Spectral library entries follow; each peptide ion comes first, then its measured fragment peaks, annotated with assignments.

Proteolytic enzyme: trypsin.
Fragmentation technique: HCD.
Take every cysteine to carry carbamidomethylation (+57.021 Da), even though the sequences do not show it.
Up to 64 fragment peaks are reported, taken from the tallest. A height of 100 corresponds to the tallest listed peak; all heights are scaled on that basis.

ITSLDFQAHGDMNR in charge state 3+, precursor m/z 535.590
159.077:24  161.092:16(internal TS-CO)  169.135:14  173.129:75(internal SL-CO)
175.120:21(y1)  176.076:10  183.113:13(internal SL-H2O)  186.125:18
187.144:87(a2)  189.087:15(internal TS)  197.129:21(b2-H2O)  197.400:8
201.123:52(internal SL)  215.139:34(b2)  229.119:12(internal LD)  235.107:14
235.146:11  260.197:10  281.053:11  284.162:21(b3-H2O)
289.156:9  299.063:16  316.151:36(internal SLD)  321.331:10
338.926:9  365.158:15(y6++)  400.682:11(y7++)  417.199:16(internal TSLD)
417.735:18  420.203:29(y3)  435.208:11  456.194:21(y8-NH3++)
464.703:13(y8++)  538.240:30(y9++)  579.292:11  586.740:12
592.251:72(y5)  595.754:37(y10++)  652.297:27(y11++)  652.811:11
687.321:11  695.813:31(y12++)  696.315:44(y12++ isotope)  710.324:11
729.313:100(y6)  731.300:10  746.338:31(y13++)  746.828:17
753.354:12  800.350:91(y7)  811.379:42  907.384:11
911.398:20  928.411:49(y8)  1075.487:16(y9)  1091.913:10
1190.504:28(y10)  1304.560:12
Est. probability: 99%

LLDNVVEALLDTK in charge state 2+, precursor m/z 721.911
154.494:26  199.181:100(a2)  209.348:21  216.508:21
229.489:36  248.161:34(y2)  284.778:24  342.209:30(b3)
363.187:34(y3)  476.278:28(y4)  661.407:28  687.941:25
789.435:53(y7)  819.105:30  888.505:93(y8)  1216.639:81(y11)
1351.000:23
Est. probability: 99%

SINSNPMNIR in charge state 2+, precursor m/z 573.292
120.081:9  129.103:29  147.114:12  157.061:7
173.129:100(a2)  175.119:13(y1)  201.124:26(b2)  202.084:8(internal NS)
234.151:7  237.301:6  252.103:6  315.168:9(b3)
560.302:10  630.341:71(y5)  664.802:7  744.395:17
779.374:10  831.417:26(y7)  928.429:14(y8-NH3)  945.461:50(y8)
1031.381:9  1032.400:10
Est. probability: 99%

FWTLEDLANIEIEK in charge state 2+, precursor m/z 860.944
159.092:29(imm(W))  171.594:17  173.093:18  173.128:18
175.087:100  175.119:31  179.584:16  187.087:26
187.145:20(internal TL-CO)  206.715:18  215.141:19(internal TL)  254.114:16
306.161:75(a2)  318.145:17  320.156:19  334.155:93(b2)
367.199:20  417.197:33(b3-H2O)  435.203:29(b3)  500.262:16
504.844:17  745.411:24(y6)  816.452:46(y7)  898.449:19
929.534:22(y8)  1044.550:37(y9)  1173.606:68(y10)  1174.583:26
1222.637:44  1286.678:42(y11)  1335.726:32  1336.683:25
1387.735:80(y12)  1388.717:32
Est. probability: 99%